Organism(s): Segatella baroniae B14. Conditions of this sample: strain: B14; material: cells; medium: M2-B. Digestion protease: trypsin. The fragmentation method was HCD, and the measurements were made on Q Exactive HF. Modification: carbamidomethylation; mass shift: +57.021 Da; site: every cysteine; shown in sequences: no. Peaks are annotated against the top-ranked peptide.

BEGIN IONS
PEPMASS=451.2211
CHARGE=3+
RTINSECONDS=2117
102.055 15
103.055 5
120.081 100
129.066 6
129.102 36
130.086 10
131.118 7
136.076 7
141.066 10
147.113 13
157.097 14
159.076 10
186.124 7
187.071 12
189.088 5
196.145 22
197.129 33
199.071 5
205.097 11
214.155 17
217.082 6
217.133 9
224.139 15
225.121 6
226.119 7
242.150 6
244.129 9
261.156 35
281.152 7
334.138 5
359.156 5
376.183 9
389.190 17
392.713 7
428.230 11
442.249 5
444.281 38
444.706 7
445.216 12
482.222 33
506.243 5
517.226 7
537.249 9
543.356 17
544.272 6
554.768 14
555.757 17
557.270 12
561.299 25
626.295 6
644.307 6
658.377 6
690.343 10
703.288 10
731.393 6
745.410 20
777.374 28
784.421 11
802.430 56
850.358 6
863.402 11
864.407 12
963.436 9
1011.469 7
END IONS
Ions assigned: 147.113 [y1 +K]; 261.156 [y2 +N]; 376.183 [y3 +D]; 561.299 [y5 +GK]; 281.152 [y5++]; 690.343 [y6 +E]; 777.374 [y7 +S]; 389.190 [y7++]; 963.436 [y9 +GE]; 482.222 [y9++]; 555.757 [y10++ +F]; 242.150 [b2 +QL]; 129.102 [y1-H2O]; 130.086 [y1-NH3]; 244.129 [y2-NH3]; 359.156 [y3-NH3]; 544.272 [y5-NH3]; 444.706 [y8-H2O++]; 224.139 [b2-H2O]; 225.121 [b2-NH3]; 428.230 [b4-H2O]; 557.270 [b5-H2O]; 644.307 [b6-H2O]; 537.249 [b10-H2O++]; 214.155 [a2]; 445.216 [parent-H2O+++]; 159.076 [int. GE-CO]; 186.124 [int. GK]; 187.071 [int. GE]; 189.088 [int. ES-CO]; 199.071 [int. ES-H2O]; 205.097 [int. FG]; 217.082 [int. ES]; 334.138 [int. FGE]; 102.055 [immonium E]; 120.081 [immonium F]
Proposed peptide: QLFGESEGKDNK
ID confidence: 99%
Calculated monoisotopic mass: 1350.6416 Da
Backbone bonds with an ion: 8 of 11
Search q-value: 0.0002
Species: Segatella baroniae
Neutral mass: 1350.641 Da
Stretches of unproven order: Q1-L2, G4-E5, G8-K9
Likely interfering peptide: VGSDVPTVK, 2+, precursor 451.25. Ions: 157.097 [b2]; 444.281 [y4]; 658.377 [y6]; 745.410 [y7]; 802.430 [y8]